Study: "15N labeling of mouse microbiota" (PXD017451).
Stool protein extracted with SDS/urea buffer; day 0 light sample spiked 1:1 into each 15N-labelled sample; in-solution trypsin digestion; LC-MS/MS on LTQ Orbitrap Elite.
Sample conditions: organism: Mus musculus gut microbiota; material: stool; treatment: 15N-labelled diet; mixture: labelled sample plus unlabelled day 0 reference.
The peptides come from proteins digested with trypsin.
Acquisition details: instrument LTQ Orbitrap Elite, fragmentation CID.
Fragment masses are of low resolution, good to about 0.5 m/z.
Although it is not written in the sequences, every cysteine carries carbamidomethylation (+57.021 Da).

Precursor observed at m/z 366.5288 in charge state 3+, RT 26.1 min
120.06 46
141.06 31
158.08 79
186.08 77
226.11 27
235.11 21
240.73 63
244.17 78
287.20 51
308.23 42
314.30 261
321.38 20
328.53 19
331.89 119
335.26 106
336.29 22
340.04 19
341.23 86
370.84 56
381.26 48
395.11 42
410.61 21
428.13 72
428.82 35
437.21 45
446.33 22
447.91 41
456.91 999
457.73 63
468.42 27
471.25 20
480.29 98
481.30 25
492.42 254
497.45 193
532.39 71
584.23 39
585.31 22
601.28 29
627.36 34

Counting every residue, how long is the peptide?
It contains 10 residues.

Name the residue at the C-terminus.
K, that is, lysine.

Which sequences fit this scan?
1) NAGDLFVHPK | 99%

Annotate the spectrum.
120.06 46 F immonium
141.06 31 unknown
158.08 79 a2
186.08 77 b2
226.11 27 unknown
235.11 21 unknown
240.73 63 unknown
244.17 78 y2
287.20 51 unknown
308.23 42 unknown
314.30 261 y5++
321.38 20 unknown
328.53 19 unknown
331.89 119 unknown
335.26 106 unknown
336.29 22 unknown
340.04 19 unknown
341.23 86 b4-NH3
370.84 56 y6++
381.26 48 y3
395.11 42 unknown
410.61 21 unknown
428.13 72 unknown
428.82 35 unknown
437.21 45 unknown
446.33 22 unknown
447.91 41 unknown
456.91 999 y8++
457.73 63 unknown
468.42 27 unknown
471.25 20 b5
480.29 98 y4
481.30 25 y4 M+1
492.42 254 y9++
497.45 193 unknown
532.39 71 unknown
584.23 39 unknown
585.31 22 unknown
601.28 29 unknown
627.36 34 y5